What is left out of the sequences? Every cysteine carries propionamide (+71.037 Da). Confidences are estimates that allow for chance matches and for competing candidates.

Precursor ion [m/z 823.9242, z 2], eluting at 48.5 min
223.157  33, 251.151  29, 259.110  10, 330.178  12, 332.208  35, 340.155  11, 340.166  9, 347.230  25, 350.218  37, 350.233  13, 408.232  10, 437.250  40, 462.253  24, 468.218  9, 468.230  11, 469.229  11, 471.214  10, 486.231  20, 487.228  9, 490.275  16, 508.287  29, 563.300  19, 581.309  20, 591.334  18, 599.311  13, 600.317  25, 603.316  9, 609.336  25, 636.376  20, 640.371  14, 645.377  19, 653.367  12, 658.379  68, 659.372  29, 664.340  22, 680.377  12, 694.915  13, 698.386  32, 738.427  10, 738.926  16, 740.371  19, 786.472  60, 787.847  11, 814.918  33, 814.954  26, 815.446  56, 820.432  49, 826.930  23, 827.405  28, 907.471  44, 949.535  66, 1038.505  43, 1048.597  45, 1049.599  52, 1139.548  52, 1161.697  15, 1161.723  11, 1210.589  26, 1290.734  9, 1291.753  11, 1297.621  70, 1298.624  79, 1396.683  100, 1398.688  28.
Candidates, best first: {"HLVSATMSGVTTCLR": "99%"}
Chemical formula: C68H119N21O22S2 | Matched intensity: 50% | Measured neutral mass: 1645.834 Da | Specificity: one end was not made by the enzyme | Order taken from the database: H1-L2, G9-V10, C13-R15
Peaks accounted for:
ion	m/z
y(3)	462.253
y(4)	563.300
y(5)	664.340
y(7)	820.432
y(8)	907.471
y(9)	1038.505
y(10)	1139.548
y(11)	1210.589
y(12)	1297.621
y(13)	1396.683
b(2)	251.151
b(3)	350.218
b(4)	437.250
b(5)	508.287
b(6)	609.336
b(7)	740.371
b(8)	827.405
b(3)-H2O	332.208
b(5)-H2O	490.275
b(6)-H2O	591.334
a(2)	223.157
prec-H2O^2	814.918
y(12)+i	1298.624

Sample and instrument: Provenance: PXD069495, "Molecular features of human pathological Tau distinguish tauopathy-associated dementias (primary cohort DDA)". The sample material stems from Homo sapiens. Sample details: material: cerebral cortex; clinical group: chronic traumatic encephalopathy; extract: sarkosyl-insoluble fraction. Proteolytic enzyme: trypsin. The experiment used timsTOF Pro as its mass spectrometer.